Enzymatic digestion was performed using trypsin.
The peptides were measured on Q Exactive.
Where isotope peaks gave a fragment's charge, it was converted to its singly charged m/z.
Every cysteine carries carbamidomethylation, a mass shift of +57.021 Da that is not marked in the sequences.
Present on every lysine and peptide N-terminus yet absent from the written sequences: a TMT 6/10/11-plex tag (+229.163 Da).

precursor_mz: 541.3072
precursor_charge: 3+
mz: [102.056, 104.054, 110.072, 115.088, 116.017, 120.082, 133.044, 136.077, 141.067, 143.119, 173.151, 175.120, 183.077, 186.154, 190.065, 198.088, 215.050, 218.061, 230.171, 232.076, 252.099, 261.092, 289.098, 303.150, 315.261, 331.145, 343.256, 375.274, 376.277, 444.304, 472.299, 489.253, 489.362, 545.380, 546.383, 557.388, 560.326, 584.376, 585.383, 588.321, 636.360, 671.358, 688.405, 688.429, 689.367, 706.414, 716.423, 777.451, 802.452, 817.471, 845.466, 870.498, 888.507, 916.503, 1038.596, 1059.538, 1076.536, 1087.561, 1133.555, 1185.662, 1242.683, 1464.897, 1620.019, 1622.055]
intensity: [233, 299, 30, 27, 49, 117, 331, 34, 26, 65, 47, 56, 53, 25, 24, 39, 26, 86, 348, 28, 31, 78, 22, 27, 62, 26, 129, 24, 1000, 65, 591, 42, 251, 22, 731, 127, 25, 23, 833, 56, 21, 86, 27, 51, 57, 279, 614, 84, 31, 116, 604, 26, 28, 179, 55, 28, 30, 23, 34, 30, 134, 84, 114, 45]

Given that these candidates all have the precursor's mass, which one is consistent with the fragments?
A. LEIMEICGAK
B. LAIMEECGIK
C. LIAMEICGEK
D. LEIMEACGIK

Option D.

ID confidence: 99%
Fragment annotation: E immonium 102.056, M immonium 104.054, C(cam) immonium 133.044, int. CG-CO 190.065, int. CG 218.061, whole tag 230.171, int. AC 232.076, int. ME 261.092, int. ACG 289.098, a1 315.261, int. CGI 331.145, b1 343.256, y1 376.277, a2 444.304, b2 472.299, y2 489.362, y3 546.383, a3 557.388, b3 585.383, y4-H2O 688.405, a4 688.429, y4 706.414, b4 716.423, y5 777.451, a5 817.471, b5 845.466, a6 888.507, b6 916.503, b7 1076.536, b8 1133.555